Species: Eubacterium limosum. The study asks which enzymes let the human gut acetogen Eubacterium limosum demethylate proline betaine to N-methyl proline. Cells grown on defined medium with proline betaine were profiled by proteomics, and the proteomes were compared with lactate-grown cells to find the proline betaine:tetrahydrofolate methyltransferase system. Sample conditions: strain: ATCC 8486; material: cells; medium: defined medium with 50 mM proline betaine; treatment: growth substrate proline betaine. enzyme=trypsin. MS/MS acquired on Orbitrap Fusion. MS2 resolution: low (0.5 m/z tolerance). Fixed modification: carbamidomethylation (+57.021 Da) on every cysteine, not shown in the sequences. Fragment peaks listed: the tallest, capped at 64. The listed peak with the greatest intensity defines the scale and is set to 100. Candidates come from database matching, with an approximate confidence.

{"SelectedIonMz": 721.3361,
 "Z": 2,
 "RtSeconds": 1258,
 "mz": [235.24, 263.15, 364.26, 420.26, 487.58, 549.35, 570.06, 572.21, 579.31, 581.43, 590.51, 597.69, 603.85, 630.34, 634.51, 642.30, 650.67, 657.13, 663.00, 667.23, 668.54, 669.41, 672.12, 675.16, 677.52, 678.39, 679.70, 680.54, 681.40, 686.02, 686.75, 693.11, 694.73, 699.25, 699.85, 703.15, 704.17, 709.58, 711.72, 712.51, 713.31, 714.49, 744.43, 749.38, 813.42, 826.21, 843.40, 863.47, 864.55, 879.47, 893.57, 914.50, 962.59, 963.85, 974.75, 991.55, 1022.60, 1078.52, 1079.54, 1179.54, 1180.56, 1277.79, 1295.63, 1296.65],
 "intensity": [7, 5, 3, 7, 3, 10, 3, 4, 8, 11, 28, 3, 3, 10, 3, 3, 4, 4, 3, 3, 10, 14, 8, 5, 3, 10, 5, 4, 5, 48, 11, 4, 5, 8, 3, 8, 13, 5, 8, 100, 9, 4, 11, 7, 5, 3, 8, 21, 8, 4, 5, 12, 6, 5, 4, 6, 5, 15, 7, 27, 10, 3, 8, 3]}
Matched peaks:
| m/z | ion |
|---|---|
| 420.26 | y3 |
| 549.35 | y4 |
| 678.39 | y5 |
| 749.38 | y6 |
| 863.47 | y7 |
| 991.55 | y8 |
| 1078.52 | y9 |
| 1179.54 | y10 |
| 590.51 | y10(2+) |
| 263.15 | b2 |
| 364.26 | b3 |
| 579.31 | b5 |
| 893.57 | b8 |
| 1022.60 | b9 |
| 1295.63 | b11 |
| 581.43 | y10-18(2+) |
| 235.24 | a2 |
| 712.51 | p-18(2+) |
| 864.55 | y7 isotope |
| 1079.54 | y9 isotope |
| 1180.56 | y10 isotope |
| 1296.65 | b11 isotope |
Proposed peptides:
#1 VYTSQNAEECLK (almost certain)
PTMs: only the fixed ones
Chemical formula: C60H96N16O23S
Bonds covered: 9 of 11
Stretches of unproven order: V1-Y2, C10-L11